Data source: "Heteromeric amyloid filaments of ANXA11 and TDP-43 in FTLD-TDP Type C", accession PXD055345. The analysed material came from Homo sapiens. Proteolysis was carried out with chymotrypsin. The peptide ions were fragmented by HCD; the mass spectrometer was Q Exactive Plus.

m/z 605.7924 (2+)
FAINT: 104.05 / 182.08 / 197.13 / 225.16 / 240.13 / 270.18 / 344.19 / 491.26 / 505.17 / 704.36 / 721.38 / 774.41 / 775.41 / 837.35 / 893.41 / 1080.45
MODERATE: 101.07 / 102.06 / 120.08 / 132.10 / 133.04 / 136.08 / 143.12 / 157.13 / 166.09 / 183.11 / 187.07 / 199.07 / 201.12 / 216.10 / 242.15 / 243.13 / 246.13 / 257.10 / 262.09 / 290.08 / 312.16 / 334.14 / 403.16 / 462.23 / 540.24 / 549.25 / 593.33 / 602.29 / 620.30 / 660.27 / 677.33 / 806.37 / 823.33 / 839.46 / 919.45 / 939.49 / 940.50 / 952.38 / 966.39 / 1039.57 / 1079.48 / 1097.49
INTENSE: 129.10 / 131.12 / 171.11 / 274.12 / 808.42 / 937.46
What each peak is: 101.07 (immonium Q), 102.06 (immonium E), 120.08 (immonium F), 132.10 (y1), 133.04 (immonium C(cam)), 243.13 (y2-H2O), 246.13 (a2), 274.12 (b2), 334.14 (internal FGE), 344.19 (internal SQK), 403.16 (b3), 462.23 (internal KFGE), 491.26 (internal SQKF), 505.17 (internal C(+57.02)ESQ), 540.24 (b9^2+), 549.25 (y9^2+), 593.33 (y5), 704.36 (y6-NH3), 721.38 (y6), 808.42 (y7), 893.41 (b7), 919.45 (y8-H2O), 937.46 (y8), 1079.48 (b9), 1080.45 (y9-NH3), 1097.49 (y9)
Possible sequences:
* LC(+57.02)ESQKFGEL, 99%
Share of listed intensity explained: 44%
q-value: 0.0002
Source protein: Trifunctional enzyme subunit alpha, mitochondrial (HADHA, P40939)
Location: 321-330
Taxon: Homo sapiens
Measured neutral mass: 1209.570 Da
Stretches of unproven order: K6-F7, G8-E9